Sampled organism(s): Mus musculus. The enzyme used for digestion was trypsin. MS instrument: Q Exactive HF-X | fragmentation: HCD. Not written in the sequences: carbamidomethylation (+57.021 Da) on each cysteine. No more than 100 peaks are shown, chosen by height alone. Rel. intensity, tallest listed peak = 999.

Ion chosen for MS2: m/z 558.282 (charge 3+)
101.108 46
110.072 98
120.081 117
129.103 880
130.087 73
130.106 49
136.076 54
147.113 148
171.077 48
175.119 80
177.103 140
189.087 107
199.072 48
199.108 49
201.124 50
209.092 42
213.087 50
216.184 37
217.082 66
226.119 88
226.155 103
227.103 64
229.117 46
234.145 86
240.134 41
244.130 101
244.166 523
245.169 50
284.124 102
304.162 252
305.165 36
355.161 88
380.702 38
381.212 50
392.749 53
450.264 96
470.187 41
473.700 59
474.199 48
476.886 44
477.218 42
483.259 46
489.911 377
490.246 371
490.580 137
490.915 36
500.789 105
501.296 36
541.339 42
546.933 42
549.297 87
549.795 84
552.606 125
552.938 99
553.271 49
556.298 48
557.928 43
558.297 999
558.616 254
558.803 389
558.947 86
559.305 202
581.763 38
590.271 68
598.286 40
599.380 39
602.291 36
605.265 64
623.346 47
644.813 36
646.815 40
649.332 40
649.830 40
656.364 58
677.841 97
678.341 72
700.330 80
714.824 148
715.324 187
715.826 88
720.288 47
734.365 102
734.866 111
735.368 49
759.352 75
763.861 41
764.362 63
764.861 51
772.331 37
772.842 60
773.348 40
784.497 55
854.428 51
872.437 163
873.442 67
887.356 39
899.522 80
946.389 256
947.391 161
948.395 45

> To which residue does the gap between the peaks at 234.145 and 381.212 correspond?
That is a gap of 147.067, so it matches phenylalanine (F) (residue mass 147.068).

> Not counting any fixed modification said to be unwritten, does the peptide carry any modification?
No modifications to list.

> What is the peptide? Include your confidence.
KQQGLDENHELFSK (firm)

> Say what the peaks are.
101.108 a1; 110.072 immonium H; 120.081 b2-18^2; 129.103 y1-18; 130.087 y1-17; 130.106 y1-18 iso1; 147.113 y1; 234.145 y2; 240.134 b2-17; 380.702 y6^2; 381.212 y3; 552.606 prec-17^3; 552.938 prec-17^3 iso1; 553.271 prec-17^3 iso2; 581.763 b10-17^2; 590.271 b10^2; 623.346 y5; 644.813 y11^2; 646.815 b11^2; 700.330 y12-17^2; 763.861 b13^2; 764.362 y13-17^2; 764.861 y13-17^2 iso1
Probably co-isolated: DTDGKELLPK (2+), giving 217.082 b2; 244.166 y2; 599.380 y5; 759.352 b7; 872.437 b8; 899.522 y8